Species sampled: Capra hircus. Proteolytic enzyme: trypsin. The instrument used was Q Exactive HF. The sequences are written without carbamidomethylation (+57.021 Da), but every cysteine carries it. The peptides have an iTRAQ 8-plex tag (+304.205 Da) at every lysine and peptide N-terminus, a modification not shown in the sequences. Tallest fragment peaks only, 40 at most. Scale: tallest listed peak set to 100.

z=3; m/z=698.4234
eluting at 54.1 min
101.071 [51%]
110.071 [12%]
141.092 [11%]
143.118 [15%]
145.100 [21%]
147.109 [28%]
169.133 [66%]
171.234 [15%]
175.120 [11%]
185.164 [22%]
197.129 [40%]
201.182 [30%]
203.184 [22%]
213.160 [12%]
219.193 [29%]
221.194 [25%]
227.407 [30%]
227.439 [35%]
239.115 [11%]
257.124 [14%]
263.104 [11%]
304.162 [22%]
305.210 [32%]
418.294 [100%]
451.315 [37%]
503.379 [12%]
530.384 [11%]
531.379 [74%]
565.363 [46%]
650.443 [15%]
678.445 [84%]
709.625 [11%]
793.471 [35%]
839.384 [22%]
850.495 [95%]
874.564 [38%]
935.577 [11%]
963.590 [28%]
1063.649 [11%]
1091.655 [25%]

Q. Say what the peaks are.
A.
ion	m/z
Q immonium	101.071
internal PV-CO	169.133
internal VL-CO	185.164
internal PV	197.129
internal VL	213.160
internal QQ	257.124
internal FD	263.104
cleaved tag	305.210
b1	418.294
y1	451.315
a2	503.379
b2	531.379
y2	565.363
a3	650.443
b3	678.445
b4	793.471
b5	850.495
y5	874.564
b6	963.590
a7	1063.649
b7	1091.655

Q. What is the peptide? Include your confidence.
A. LLFDGLQQPVLNK
Confidence: 99%

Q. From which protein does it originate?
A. Sorting nexin-14 (SNX14, A0A452F1S4), residues 915 to 927; it is shared, with other genes numbering 1.